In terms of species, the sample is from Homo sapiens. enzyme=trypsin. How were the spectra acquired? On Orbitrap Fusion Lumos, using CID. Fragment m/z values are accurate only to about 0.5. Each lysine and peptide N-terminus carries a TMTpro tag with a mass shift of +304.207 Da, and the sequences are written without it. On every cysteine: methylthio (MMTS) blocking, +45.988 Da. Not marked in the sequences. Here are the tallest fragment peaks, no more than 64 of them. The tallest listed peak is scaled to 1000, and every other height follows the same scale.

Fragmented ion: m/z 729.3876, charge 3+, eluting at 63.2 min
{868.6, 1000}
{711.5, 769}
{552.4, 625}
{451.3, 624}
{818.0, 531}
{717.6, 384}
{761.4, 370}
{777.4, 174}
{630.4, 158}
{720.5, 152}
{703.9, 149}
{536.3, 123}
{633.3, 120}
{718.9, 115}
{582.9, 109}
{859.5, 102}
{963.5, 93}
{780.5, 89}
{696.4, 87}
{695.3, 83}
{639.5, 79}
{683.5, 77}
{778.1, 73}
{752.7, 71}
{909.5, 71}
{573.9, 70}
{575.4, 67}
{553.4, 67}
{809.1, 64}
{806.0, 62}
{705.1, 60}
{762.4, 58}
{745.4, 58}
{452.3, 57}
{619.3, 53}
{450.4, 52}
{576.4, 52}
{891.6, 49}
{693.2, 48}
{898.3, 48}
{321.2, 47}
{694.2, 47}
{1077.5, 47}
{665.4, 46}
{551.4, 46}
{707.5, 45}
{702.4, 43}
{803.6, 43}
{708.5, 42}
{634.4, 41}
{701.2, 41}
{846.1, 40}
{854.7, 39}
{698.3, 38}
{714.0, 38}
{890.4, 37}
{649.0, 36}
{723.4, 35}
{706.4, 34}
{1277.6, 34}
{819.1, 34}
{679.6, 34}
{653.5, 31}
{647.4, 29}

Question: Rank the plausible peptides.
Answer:
1) GEQSAGENSLEDLTK (prob. 99%)

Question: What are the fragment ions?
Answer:
451.3	y1
552.4	y2
665.4	y3
780.5	y4
909.5	y5
619.3	b3
706.4	b4
777.4	b5
963.5	b7
1077.5	b8
582.9	b9²⁺
1277.6	b10
639.5	b10²⁺
703.9	b11²⁺
761.4	b12²⁺
818.0	b13²⁺
868.6	b14²⁺
891.6	y5-H2O
696.4	y10-H2O²⁺
630.4	b10-H2O²⁺
859.5	b14-H2O²⁺
695.3	b11-H2O²⁺ or b11-NH3²⁺
452.3	y1 13C
553.4	y2 13C

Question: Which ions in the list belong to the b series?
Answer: b3, b4, b5, b7, b8, b9, b10, b11, b12, b13 and b14.